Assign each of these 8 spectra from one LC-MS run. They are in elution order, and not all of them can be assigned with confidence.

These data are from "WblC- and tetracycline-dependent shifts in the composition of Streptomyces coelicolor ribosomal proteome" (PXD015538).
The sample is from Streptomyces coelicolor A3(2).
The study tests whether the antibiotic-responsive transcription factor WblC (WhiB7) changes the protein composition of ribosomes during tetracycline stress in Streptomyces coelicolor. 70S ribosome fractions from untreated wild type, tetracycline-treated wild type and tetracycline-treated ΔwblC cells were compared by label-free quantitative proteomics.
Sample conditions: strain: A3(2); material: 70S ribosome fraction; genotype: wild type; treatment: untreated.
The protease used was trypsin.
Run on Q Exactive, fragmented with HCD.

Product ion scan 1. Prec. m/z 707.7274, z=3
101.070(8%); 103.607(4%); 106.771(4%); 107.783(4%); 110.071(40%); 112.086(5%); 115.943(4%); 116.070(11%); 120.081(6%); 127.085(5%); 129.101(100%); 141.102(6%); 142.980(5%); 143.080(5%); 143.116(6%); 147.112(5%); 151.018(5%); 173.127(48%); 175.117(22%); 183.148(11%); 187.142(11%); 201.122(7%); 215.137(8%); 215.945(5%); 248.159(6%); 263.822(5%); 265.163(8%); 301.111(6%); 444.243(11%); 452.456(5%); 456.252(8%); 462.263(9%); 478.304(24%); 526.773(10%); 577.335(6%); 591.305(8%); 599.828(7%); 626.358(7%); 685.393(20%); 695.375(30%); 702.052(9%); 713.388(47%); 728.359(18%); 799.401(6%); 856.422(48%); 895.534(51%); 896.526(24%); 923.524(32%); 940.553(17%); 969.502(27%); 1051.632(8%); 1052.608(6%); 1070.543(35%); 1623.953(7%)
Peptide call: (cam)-RIELGSPIKTLGAHETSVR
Match confidence: 55%
Could also be: RIE(cam)LGSPIKTLGAHETSVR - 10%
Peak labels (best match): 175.117 y1, 462.263 y4, 591.305 y5, 728.359 y6, 799.401 y7, 856.422 y8, 969.502 y9, 1070.543 y10, 599.828 y11^2+, 456.252 b3, 626.358 b5, 713.388 b6, 923.524 b8, 526.773 y10-18^2+, 695.375 b6-18, 685.393 a6, 895.534 a8, 702.052 prec-17^3+, 187.142 TL-28 internal, 215.137 TL internal, 110.071 Imm-H, 112.086 Imm-R-17

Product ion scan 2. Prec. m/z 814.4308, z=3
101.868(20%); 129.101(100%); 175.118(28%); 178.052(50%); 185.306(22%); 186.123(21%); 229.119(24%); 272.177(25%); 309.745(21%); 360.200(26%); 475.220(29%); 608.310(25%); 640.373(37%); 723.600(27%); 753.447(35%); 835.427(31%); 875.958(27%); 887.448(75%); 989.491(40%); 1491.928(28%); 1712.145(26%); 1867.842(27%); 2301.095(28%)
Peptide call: RLELQLNQLQSQSGKLEDQGR selected as M+1
Match confidence: 90%
Could also be: none
Peak labels: 175.118 y1, 360.200 y3, 475.220 y4, 989.491 y9, 640.373 b5, 753.447 b6, 835.427 y15-18^2+

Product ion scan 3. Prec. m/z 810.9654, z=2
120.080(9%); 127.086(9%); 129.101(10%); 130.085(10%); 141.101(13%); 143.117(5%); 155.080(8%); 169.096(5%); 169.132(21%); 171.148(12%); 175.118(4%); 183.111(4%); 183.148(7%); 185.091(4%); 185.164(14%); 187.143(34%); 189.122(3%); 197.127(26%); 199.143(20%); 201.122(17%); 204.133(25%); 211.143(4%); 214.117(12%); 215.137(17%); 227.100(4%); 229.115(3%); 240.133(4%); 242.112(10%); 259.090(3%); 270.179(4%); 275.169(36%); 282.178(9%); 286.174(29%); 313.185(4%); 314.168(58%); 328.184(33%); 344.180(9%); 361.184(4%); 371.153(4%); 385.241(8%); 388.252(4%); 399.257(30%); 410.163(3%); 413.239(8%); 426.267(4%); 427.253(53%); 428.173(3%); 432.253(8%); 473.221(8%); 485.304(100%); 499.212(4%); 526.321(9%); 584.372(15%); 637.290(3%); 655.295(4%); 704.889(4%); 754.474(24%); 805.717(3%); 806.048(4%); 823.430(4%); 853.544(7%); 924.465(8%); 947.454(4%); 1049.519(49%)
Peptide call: no reliable match

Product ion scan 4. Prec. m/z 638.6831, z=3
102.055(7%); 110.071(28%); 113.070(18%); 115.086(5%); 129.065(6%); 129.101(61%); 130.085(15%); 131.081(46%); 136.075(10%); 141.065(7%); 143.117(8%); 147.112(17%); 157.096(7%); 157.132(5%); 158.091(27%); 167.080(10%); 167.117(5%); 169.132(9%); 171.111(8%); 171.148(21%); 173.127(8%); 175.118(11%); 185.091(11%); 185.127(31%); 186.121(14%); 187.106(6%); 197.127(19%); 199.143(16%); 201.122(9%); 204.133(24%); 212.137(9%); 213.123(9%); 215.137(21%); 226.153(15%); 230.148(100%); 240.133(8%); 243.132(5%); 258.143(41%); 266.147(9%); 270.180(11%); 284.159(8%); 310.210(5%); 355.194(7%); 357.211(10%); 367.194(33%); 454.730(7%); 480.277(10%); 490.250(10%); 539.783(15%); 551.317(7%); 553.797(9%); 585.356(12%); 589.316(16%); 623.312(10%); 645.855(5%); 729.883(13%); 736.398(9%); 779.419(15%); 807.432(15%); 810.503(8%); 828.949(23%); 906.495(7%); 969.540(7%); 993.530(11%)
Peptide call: (cam)-TVVVAVEDRVTHALYGK
Match confidence: 70%
Could also be: none
Peak labels: 147.112 y1, 204.133 y2, 367.194 y3, 480.277 y4, 551.317 y5, 729.883 y13^2+, 779.419 y14^2+, 828.949 y15^2+, 258.143 b2, 357.211 b3, 129.101 y1-18, 130.085 y1-17, 186.121 y2-18, 187.106 y2-17, 240.133 b2-18, 131.081 a1, 230.148 a2, 143.117 VA-28 internal, 157.132 AL-28 internal, 171.111 VA internal, 171.148 VV-28 internal, 173.127 VT-28 internal, 185.127 AL internal, 199.143 VV internal, 201.122 VT internal, 270.180 VVA internal, 102.055 Imm-E, 110.071 Imm-H, 136.075 Imm-Y

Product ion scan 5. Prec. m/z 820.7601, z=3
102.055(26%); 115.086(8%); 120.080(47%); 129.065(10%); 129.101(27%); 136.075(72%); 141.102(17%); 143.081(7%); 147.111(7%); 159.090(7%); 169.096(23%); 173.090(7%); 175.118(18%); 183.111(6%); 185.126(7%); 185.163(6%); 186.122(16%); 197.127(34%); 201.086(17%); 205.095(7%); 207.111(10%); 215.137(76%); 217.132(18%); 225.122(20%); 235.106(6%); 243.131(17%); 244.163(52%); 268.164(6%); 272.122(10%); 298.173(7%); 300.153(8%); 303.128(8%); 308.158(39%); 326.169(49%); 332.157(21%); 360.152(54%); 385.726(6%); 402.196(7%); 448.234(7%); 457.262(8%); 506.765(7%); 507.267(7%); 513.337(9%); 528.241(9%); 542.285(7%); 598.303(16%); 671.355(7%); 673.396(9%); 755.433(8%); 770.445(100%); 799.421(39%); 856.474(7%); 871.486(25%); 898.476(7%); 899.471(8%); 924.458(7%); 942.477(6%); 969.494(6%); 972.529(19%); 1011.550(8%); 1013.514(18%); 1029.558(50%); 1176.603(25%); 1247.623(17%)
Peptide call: QVDKELVEAAEAFGTTPGNTLLR selected as M+1
Match confidence: 90%
Could also be: none
Peak labels: 175.118 y1, 673.396 y6, 770.445 y7, 385.726 y7^2+, 871.486 y8, 972.529 y9, 1029.558 y10, 506.765 b9^2+, 542.285 b10^2+, 1011.550 y10-18, 924.458 b8-17, 272.122 EAA internal, 300.153 VEA internal, 102.055 Imm-E, 120.080 Imm-F, 507.267 b9^2+ M+1

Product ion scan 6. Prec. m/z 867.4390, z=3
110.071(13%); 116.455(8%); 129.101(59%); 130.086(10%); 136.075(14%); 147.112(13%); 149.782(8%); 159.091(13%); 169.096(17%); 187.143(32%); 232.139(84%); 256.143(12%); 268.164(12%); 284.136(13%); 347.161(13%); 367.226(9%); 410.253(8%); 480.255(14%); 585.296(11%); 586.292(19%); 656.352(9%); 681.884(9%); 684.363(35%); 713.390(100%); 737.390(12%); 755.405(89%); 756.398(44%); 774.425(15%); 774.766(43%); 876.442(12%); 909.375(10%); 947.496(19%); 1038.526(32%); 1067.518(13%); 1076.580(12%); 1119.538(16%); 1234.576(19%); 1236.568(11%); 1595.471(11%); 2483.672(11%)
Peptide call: ERVEAVAPWLTIDGDAYPAVVDGR selected as M+1
Match confidence: 90%
Could also be: none
Peak labels: 232.139 y2, 347.161 y3, 713.390 y7, 876.442 y8, 947.496 y9, 1119.538 y11, 1234.576 y12, 585.296 b5, 684.363 b6, 755.405 b7, 1038.526 b9, 737.390 b7-18, 169.096 AP internal, 256.143 PW-28 internal, 268.164 VAP internal, 284.136 PW internal, 136.075 Imm-Y, 159.091 Imm-W

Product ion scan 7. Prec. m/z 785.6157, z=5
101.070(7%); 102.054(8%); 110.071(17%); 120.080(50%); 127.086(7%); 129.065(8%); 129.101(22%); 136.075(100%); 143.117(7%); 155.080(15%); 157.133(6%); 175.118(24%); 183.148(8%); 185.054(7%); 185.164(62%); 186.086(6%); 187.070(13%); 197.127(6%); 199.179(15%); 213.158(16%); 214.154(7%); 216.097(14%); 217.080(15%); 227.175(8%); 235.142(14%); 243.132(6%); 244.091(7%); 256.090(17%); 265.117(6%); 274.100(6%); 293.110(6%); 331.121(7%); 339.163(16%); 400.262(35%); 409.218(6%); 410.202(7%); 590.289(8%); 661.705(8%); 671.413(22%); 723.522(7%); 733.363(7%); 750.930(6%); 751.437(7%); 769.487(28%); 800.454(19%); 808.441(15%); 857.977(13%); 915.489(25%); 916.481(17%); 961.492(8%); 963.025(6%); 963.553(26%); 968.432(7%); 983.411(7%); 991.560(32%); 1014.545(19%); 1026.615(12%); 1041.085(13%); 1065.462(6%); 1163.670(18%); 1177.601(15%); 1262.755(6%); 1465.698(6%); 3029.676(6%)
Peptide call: QINAYYSQLGEGLLEYVGPLVDTHVHEKPLSIALR selected as M+1
Match confidence: 90%
Could also be: none
Peak labels: 175.118 y1, 769.487 y7, 1026.615 y9, 1163.670 y10, 1262.755 y11, 750.930 y13^2+, 808.441 y14^2+, 857.977 y15^2+, 963.025 y17^2+, 991.560 y18^2+, 1041.085 y19^2+, 590.289 b5, 968.432 b8, 339.163 b3-17, 409.218 b4-18, 410.202 b4-17, 101.070 a1, 214.154 a2, 244.091 GEG internal, 102.054 Imm-E, 110.071 Imm-H, 136.075 Imm-Y, 751.437 y13^2+ M+1

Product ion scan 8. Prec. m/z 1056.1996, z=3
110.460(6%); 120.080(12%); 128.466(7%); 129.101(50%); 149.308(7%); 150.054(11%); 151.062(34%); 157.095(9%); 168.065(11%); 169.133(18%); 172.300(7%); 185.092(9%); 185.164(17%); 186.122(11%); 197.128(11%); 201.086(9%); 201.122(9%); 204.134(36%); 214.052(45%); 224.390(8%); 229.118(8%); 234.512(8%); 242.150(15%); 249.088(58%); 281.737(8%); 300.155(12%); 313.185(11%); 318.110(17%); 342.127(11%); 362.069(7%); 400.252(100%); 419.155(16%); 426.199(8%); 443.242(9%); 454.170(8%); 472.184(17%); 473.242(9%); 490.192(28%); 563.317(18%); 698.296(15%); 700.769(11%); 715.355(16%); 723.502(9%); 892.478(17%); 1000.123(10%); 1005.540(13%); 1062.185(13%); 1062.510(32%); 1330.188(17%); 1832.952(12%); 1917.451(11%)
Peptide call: TM(ox)STAPEDENLKPFLDELLLSELYPVGK selected as M+1
Match confidence: 45%
Could also be: TM(ox)STAPEDEN(deam)LKPFLDELLLSELYPVGK - 15%
Peak labels (best match): 204.134 y2, 400.252 y4, 563.317 y5, 892.478 y8, 249.088 b2, 129.101 y1-18, 186.122 y2-18, 185.092 b2-64, 318.110 b3-18, 419.155 b4-18, 490.192 b5-18, 342.127 PED internal, 698.296 PEDENL internal, 120.080 Imm-F